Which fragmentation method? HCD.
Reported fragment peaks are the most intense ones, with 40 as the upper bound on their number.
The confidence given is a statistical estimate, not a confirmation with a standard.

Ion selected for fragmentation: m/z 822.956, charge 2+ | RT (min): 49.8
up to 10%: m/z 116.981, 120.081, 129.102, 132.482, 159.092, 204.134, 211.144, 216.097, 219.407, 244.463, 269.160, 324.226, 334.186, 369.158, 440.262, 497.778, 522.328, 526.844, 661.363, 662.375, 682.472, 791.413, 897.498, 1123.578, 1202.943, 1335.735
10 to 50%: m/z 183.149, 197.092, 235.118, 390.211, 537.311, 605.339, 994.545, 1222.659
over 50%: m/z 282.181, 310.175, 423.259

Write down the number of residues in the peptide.
It has 15 residues.

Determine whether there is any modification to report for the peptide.
Yes: acetylation on the N-terminus.

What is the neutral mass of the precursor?
Mass (neutral) 1643.897 Da, computed as (m/z − 1.00728) × 2.

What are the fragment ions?
mz,ion
204.134,y2 +GK
390.211,y3 +W
661.363,y6 +TAV
897.498,y8 +HV
994.545,y9 +P
497.778,y9++
1123.578,y10 +E
1222.659,y11 +V
1335.735,y12 +I
197.092,b2 +[Acetyl]-GP
310.175,b3 +I
423.259,b4 +I
522.328,b5 +V
129.102,y1-H2O
282.181,a3
183.149,int PI-CO
211.144,int PI
235.118,int PH
324.226,int PII
334.186,int PHV
605.339,int PHVTAV
159.092,W immonium

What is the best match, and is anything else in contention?
[Acetyl]-GPIIVEPHVTAVWGK [0.99]